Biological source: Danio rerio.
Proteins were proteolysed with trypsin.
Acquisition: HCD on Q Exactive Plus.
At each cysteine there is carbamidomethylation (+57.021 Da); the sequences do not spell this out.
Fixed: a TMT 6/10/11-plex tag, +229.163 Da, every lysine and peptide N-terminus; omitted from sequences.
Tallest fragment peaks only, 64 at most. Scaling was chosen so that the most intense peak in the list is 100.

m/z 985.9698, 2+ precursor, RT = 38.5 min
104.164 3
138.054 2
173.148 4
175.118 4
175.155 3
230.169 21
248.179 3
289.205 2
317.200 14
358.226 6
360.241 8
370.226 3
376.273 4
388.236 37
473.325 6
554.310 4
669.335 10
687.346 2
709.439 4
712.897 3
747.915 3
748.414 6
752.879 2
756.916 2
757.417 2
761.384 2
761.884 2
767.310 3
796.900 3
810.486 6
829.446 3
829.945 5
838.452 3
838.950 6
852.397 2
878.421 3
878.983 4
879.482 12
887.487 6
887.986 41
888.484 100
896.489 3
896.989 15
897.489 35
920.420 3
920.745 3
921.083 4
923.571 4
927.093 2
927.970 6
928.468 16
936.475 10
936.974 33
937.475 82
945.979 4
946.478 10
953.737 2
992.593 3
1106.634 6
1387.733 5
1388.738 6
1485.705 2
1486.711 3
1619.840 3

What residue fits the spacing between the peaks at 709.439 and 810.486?
Here the gap is 101.047, a match for threonine (T) with its residue mass of 101.048.

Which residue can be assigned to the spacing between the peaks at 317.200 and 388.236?
That is a gap of 71.036, so it matches alanine (A) (residue mass 71.037).

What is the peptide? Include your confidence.
SAPS[Phospho]DNS[Phospho]ITKAYV
Conf.: 99%

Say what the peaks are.
cleaved tag at 230.169 | a1 at 289.205 | b1 at 317.200 | a2 at 360.241 | b2-H2O at 370.226 | b2 at 388.236 | b4-H3PO4 at 554.310 | b5-H3PO4 at 669.335 | y4 at 709.439 | b10-H3PO4²⁺ at 761.384 | b10-H3PO4²⁺ 13C at 761.884 | b5 at 767.310 | b11-H3PO4²⁺ at 796.900 | y5 at 810.486 | y6 at 923.571 | prec-H3PO4²⁺ at 936.974 | y7-H3PO4 at 992.593 | y8-H3PO4 at 1106.634 | y11-H3PO4 at 1485.705 | y11-H3PO4 13C at 1486.711